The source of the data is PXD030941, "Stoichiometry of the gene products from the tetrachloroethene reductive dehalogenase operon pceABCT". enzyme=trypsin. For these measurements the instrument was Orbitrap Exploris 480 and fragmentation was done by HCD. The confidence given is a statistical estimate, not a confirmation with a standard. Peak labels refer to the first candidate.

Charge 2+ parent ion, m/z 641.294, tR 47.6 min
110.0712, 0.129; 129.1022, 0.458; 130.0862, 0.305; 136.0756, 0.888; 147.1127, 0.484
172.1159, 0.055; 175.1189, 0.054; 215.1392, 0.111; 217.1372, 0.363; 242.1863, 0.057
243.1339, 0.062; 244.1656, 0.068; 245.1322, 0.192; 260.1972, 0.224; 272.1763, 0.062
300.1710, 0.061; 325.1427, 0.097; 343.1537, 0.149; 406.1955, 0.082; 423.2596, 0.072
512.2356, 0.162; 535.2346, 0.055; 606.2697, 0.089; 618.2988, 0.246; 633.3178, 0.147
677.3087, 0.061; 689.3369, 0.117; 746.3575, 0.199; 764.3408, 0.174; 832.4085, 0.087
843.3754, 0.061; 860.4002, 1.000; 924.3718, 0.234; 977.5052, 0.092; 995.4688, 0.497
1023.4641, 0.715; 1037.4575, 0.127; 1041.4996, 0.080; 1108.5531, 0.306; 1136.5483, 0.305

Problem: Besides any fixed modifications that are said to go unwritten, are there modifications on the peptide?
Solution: Reportable modification: yes; carbamidomethylation on C4.

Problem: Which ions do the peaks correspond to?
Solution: 147.11 -> y1 +K; 406.20 -> y4 +GSD; 535.23 -> y5 +E; 606.27 -> y6 +A; 677.31 -> y7 +A; 764.34 -> y8 +S; 924.37 -> y9 +C[+57.0215]; 1037.46 -> y10 +I; 245.13 -> b2 +ML; 129.10 -> y1-H2O; 130.09 -> y1-NH3; 217.14 -> a2

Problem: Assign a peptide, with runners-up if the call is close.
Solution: MLIC[+57.0215]SAAEGSDK (prob. 99%)

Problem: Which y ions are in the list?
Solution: y1, y4, y5, y6, y7, y8, y9 and y10.

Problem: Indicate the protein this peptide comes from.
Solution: Hydrogenase nickel incorporation protein HypB (hypB, A0A857DIQ1), residues 137 to 148.

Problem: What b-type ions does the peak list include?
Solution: b2.